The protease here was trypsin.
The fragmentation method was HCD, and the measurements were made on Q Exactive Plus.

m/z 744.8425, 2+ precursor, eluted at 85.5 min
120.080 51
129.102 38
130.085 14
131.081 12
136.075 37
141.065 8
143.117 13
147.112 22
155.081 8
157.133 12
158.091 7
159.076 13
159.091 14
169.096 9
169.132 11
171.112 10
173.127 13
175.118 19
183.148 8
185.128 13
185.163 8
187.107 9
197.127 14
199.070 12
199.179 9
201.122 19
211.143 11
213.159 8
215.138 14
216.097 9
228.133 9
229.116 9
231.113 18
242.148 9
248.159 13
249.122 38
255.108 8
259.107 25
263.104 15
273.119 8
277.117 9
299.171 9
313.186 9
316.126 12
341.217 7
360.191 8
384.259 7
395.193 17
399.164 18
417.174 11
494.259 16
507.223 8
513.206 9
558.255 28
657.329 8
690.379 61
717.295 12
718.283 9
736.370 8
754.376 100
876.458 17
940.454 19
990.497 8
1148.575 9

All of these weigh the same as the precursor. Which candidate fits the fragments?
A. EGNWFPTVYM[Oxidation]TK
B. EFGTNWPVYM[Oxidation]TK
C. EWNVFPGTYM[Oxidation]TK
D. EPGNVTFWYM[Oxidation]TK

B
Ion matches (b and y): 5 for A, 8 for B, 5 for C and 4 for D.

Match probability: 99%
Interpreted peaks: 147.112 (y1), 248.159 (y2), 395.193 (y3), 558.255 (y4), 657.329 (y5), 754.376 (y6), 940.454 (y7), 277.117 (b2), 129.102 (y1-H2O), 130.085 (y1-NH3), 494.259 (y4-CH4SO), 690.379 (y6-CH4SO), 736.370 (y6-H2O), 876.458 (y7-CH4SO), 990.497 (y8-CH4SO), 1148.575 (y10-CH4SO), 259.107 (b2-H2O), 316.126 (b3-H2O), 417.174 (b4-H2O), 717.295 (b6-H2O), 718.283 (b6-NH3), 249.122 (a2), 131.081 (internal GT-CO), 141.065 (internal GT-H2O), 159.076 (internal GT), 169.132 (internal PV-CO), 197.127 (internal PV), 216.097 (internal TN), 255.108 (internal GTN-H2O), 273.119 (internal GTN), 360.191 (internal PVY), 507.223 (internal PVYM[Oxidation]), 120.080 (imm(F)), 136.075 (imm(Y)), 159.091 (imm(W))